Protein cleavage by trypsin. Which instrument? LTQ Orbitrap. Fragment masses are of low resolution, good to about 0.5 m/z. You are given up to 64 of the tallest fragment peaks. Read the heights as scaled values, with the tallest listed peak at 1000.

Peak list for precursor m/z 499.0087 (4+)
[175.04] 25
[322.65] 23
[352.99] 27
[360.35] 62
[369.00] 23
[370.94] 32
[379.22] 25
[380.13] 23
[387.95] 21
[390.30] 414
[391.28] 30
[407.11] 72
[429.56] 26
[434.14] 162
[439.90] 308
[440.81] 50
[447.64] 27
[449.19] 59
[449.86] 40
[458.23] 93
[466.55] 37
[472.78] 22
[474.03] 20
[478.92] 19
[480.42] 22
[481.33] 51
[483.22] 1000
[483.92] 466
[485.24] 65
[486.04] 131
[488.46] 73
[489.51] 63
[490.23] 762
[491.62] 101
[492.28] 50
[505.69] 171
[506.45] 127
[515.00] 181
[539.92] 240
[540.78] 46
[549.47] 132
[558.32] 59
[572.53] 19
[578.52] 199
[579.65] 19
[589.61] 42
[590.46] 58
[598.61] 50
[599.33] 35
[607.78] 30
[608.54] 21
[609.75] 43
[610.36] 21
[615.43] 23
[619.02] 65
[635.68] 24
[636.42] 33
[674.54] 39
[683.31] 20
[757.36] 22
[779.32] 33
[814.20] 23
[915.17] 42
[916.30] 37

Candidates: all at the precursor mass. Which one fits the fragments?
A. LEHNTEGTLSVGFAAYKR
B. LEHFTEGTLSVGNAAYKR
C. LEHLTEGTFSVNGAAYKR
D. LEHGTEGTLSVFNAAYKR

Option: B; peptide: LEHFTEGTLSVGNAAYKR. Tally of matched b and y ions: 8 for A, 24 for B, 14 for C and 11 for D.

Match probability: 99%
Marked peaks: 483.22 y9(2+) | 390.30 y7(2+) | 439.90 y8(2+) | 539.92 y10(2+) | 578.52 y16-H2O(3+) | 515.00 b9(2+) | 505.69 b9-H2O(2+) | 549.47 b10-H2O(2+) | 458.23 b8(2+) | 619.02 y12(2+) | 558.32 b10(2+) | 636.42 b12(2+) | 779.32 y7 | 175.04 y1 | 757.36 b6 | 683.31 y13(2+)